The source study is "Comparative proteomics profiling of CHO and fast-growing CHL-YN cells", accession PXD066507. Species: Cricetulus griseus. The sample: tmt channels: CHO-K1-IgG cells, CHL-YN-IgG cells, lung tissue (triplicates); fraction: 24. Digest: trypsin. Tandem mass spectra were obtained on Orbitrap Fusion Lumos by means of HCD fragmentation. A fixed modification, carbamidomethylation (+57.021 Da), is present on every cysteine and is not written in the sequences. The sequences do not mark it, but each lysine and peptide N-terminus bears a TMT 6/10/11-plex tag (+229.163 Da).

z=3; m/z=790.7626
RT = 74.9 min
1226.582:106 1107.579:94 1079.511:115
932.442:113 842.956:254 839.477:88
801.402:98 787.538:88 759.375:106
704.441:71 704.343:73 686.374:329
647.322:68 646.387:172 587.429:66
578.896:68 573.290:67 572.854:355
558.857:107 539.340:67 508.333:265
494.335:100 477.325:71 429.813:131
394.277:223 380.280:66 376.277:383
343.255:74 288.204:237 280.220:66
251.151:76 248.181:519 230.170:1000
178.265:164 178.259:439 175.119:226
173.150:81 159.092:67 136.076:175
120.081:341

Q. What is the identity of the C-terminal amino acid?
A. It is arginine (R).

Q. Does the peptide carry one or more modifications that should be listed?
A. None to report.

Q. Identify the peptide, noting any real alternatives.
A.
* KLSVEEFFMDLHNFR 0.99

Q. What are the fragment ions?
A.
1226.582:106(y9) 1107.579:94(?) 1079.511:115(y8)
932.442:113(y7) 842.956:254(b10(2+)) 839.477:88(?)
801.402:98(y6) 787.538:88(?) 759.375:106(?)
704.441:71(?) 704.343:73(?) 686.374:329(y5)
647.322:68(?) 646.387:172(b7(2+)) 587.429:66(b1)
578.896:68(?) 573.290:67(y4) 572.854:355(b6(2+))
558.857:107(?) 539.340:67(?) 508.333:265(b5(2+))
494.335:100(?) 477.325:71(?) 429.813:131(?)
394.277:223(b3(2+)) 380.280:66(?) 376.277:383(?)
343.255:74(?) 288.204:237(?) 280.220:66(?)
251.151:76(?) 248.181:519(?) 230.170:1000(whole tag)
178.265:164(?) 178.259:439(?) 175.119:226(y1)
173.150:81(?) 159.092:67(?) 136.076:175(?)
120.081:341(Imm-F)

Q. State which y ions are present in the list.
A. y1, y4, y5, y6, y7, y8 and y9.